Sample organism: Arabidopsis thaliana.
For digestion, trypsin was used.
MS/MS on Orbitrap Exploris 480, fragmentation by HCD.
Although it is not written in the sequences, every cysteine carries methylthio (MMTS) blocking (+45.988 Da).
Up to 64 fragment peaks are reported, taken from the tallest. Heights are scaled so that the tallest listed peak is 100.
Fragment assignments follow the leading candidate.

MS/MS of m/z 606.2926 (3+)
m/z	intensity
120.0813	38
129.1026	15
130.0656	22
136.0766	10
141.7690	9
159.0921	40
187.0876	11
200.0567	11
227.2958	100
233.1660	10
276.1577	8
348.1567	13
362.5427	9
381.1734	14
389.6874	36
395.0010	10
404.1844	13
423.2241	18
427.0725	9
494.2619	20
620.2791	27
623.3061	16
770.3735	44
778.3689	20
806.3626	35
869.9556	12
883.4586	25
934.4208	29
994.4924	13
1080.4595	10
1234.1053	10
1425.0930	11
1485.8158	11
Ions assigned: {"y2": 276.1577, "y3": 423.2241, "y4": 494.2619, "y5": 623.3061, "y6": 770.3735, "y7": 883.4586, "b5": 620.2791, "b6": 806.3626, "b7": 934.4208, "y1-H2O": 129.1026, "y8-NH3": 994.4924, "a6": 778.3689, "internal FEA": 348.1567, "imm F": 120.0813, "imm Y": 136.0766, "imm W": 159.0921}
Peptide call: YRDQGWQIFEAFEK
Confidence: 99%
Modifications: none
Elemental formula: C85H117N21O24
Theoretical neutral mass: 1815.8580 Da
Mass error: -1.1 ppm
Intensity explained: 55%
Bond coverage: 8 of 13
Measured neutral mass: 1815.856 Da
Order taken from the database: Y1-G5, E13-K14